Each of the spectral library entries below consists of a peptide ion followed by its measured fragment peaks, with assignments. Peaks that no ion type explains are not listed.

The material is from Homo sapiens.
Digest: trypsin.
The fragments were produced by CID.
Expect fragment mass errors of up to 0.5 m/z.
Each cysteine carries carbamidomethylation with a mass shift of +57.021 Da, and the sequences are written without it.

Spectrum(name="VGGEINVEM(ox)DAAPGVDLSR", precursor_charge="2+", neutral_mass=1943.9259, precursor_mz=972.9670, data=[
    (375.33, 2, "y3"),
    (490.26, 9, "y4"),
    (553.34, 3, "b6-NH3"),
    (570.37, 2, "b6"),
    (646.45, 2, "y6"),
    (652.39, 3, "b7-NH3"),
    (669.42, 5, "b7"),
    (725.45, 2, "y7-H2O"),
    (743.44, 100, "y7"),
    (744.47, 33, "y7 isotope"),
    (780.44, 2, "b8-H2O"),
    (814.53, 18, "y8"),
    (815.50, 4, "y8 isotope"),
    (885.60, 7, "y9"),
    (886.54, 3, "y9 isotope"),
    (928.60, 3, "b9-NH3"),
    (945.52, 4, "b9"),
    (1000.54, 5, "y10"),
    (1001.59, 3, "y10 isotope"),
    (1060.53, 4, "b10"),
    (1061.52, 2, "b10 isotope"),
    (1103.58, 4, "a11"),
    (1113.53, 3, "b11-H2O"),
    (1131.64, 6, "b11"),
    (1132.68, 3, "b11 isotope"),
    (1147.58, 5, "y11"),
    (1148.54, 3, "y11 isotope"),
    (1184.59, 10, "b12-H2O"),
    (1185.60, 12, "b12-NH3"),
    (1186.60, 5, "b12-NH3 isotope"),
    (1202.56, 31, "b12"),
    (1203.59, 16, "b12 isotope"),
    (1276.72, 14, "y12"),
    (1277.68, 10, "y12 isotope"),
    (1375.85, 3, "y13"),
    (1376.81, 2, "y13 isotope"),
    (1455.78, 5, "b15"),
    (1456.79, 3, "b15 isotope"),
    (1489.87, 9, "y14"),
    (1490.94, 3, "y14 isotope")
])
Confidence: 99%